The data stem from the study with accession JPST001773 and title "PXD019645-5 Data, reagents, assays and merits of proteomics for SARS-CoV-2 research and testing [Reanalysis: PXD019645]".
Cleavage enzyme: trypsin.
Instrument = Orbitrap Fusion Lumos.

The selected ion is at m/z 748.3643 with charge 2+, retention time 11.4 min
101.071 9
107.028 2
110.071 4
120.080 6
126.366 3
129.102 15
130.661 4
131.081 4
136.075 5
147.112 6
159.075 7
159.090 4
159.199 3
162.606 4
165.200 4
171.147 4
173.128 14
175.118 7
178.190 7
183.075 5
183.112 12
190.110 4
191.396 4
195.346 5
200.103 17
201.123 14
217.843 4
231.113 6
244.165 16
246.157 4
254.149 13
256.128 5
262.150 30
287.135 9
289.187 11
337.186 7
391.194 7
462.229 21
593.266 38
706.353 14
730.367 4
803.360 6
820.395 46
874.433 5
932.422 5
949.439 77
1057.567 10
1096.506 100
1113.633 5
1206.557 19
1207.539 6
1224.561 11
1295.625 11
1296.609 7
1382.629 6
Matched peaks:
- immonium Q, 101.071
- immonium F, 120.080
- internal SA-CO, 131.081
- internal SA, 159.075
- a2, 173.128
- y1, 175.118
- b2-H2O, 183.112
- internal AQ, 200.103
- b2, 201.123
- a3, 244.165
- b3-H2O, 254.149
- y2, 262.150
- internal SAQ, 287.135
- y3, 391.194
- y4, 462.229
- y5, 593.266
- y6, 706.353
- y7-NH3, 803.360
- y7, 820.395
- y8-NH3, 932.422
- y8, 949.439
- y9, 1096.506
- y10-H2O, 1206.557
- y10-NH3, 1207.539
- y10, 1224.561
- y12, 1382.629
First choice: LSAQFENLMAESR
Match probability: 0.99
Molecular formula: C63H102N18O22S
Theoretical neutral mass: 1494.7137 Da
Precursor error: +0.2 ppm
Intensity explained: 76%
Measured neutral mass: 1494.714 Da